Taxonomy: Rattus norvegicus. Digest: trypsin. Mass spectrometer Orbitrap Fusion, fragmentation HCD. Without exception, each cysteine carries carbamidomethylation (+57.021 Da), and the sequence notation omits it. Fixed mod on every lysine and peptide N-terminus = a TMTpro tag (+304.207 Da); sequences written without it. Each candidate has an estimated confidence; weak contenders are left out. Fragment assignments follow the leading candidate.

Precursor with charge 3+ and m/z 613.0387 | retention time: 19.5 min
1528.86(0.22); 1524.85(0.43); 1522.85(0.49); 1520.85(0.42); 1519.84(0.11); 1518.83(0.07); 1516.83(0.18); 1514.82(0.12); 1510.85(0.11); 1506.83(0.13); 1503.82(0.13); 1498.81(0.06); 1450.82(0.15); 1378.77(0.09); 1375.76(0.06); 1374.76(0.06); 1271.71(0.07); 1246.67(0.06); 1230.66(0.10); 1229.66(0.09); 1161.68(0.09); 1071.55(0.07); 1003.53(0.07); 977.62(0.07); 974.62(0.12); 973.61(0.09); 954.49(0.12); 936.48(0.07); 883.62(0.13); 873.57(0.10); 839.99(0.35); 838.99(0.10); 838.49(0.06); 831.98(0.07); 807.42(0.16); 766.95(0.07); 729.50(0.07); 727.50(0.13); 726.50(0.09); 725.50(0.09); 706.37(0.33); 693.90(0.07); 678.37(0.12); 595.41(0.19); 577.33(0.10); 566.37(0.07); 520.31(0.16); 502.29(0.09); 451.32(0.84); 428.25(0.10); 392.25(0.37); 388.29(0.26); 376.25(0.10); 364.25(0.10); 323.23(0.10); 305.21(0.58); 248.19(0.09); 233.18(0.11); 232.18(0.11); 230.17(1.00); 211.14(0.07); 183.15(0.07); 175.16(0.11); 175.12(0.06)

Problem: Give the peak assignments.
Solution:
451.32 → y1
305.21 → intact tag
392.25 → b1
706.37 → b4
520.31 → b2
807.42 → b5
883.62 → y2
678.37 → a4
954.49 → b6
364.25 → a1
577.33 → b3
502.29 → b2-H2O
693.90 → b7(2+)
566.37 → y4(2+)
936.48 → b6-H2O

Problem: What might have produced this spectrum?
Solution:
- SQGETFKK (prob. 99%)

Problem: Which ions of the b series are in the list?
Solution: b1, b2, b3, b4, b5, b6 and b7.

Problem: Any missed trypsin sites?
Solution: Yes; the enzyme missed 1, after K7.